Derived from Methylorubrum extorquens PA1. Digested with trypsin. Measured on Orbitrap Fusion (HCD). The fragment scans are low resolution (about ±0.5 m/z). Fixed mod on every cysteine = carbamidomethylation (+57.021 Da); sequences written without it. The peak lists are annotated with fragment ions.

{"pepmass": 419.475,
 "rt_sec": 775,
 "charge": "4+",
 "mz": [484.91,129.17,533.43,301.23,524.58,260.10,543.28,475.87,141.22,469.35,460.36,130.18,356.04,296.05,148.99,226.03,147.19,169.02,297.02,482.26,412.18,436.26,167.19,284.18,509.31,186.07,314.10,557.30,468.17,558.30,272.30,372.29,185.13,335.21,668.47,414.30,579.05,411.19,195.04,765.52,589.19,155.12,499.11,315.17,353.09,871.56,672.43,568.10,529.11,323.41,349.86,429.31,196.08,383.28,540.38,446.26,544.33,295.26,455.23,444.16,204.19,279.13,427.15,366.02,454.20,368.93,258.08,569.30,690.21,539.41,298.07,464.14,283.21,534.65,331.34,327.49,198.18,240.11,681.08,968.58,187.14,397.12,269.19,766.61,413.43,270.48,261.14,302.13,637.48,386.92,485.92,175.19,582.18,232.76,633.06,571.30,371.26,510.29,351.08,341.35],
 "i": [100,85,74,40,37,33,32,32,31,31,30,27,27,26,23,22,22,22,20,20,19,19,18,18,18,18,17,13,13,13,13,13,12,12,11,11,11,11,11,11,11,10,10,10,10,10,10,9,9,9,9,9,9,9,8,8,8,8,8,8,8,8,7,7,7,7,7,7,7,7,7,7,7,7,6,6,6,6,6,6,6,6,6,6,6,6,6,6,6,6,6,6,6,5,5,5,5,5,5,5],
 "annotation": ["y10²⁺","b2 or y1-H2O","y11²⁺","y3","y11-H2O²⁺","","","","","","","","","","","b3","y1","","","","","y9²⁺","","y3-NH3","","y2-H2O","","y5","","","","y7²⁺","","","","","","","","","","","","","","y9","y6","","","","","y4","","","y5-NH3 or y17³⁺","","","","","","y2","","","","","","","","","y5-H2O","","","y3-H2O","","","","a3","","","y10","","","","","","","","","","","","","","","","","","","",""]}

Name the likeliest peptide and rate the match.
GAPAPSEPPGAADKKPGK - 99%

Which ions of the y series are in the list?
y1, y2, y3, y4, y5, y6, y7, y9, y10 and y11.